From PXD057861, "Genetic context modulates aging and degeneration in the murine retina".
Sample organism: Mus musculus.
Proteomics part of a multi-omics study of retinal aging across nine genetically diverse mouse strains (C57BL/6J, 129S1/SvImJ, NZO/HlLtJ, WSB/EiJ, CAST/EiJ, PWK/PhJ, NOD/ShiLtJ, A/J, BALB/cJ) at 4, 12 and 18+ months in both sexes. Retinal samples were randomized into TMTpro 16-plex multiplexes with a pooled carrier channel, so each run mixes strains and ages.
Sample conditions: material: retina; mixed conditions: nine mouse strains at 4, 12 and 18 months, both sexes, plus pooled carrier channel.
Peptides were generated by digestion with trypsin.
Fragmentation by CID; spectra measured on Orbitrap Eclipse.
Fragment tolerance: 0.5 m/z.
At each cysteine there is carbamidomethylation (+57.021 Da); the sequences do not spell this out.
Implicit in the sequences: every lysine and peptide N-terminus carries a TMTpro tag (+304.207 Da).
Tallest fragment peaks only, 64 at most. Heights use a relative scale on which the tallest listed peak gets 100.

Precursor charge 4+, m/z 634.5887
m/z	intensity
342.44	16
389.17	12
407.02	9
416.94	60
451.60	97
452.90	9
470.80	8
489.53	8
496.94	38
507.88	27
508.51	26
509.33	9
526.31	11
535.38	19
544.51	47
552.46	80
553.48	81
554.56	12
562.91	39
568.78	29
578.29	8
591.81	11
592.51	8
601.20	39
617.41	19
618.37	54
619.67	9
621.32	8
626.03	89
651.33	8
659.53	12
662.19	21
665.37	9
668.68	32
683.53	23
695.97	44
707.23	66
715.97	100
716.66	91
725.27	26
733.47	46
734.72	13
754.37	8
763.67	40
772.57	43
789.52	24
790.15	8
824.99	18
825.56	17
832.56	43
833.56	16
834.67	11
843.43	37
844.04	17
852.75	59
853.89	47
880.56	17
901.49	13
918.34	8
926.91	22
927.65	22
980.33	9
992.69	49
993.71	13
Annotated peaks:
y2 +TK	552.46
y3 +M	683.53
y3 2+	342.44
y8 2+	601.20
y9 2+ +T	651.33
y10 2+ +E	715.97
y11 2+ +I	772.57
y12 2+ +C	852.75
b2 +AL	489.53
b4 +ED	733.47
b5 +V	832.56
b9 2+	668.68
b10 2+ +I	725.27
b11 2+ +E	789.52
b12 2+ +A	824.99
b15 2+ +GFM	992.69
y2-NH3	535.38
b9-H2O 2+	659.53
b5 iso1	833.56
Shortlist: {"ALEDVCIETIEAGFMTK": "confident, 99%"}
Mods: only the fixed ones
Mass error: -0.0 ppm
Matched intensity: 35%
Cleavages seen: 12 of 16
Measured neutral mass: 2534.326 Da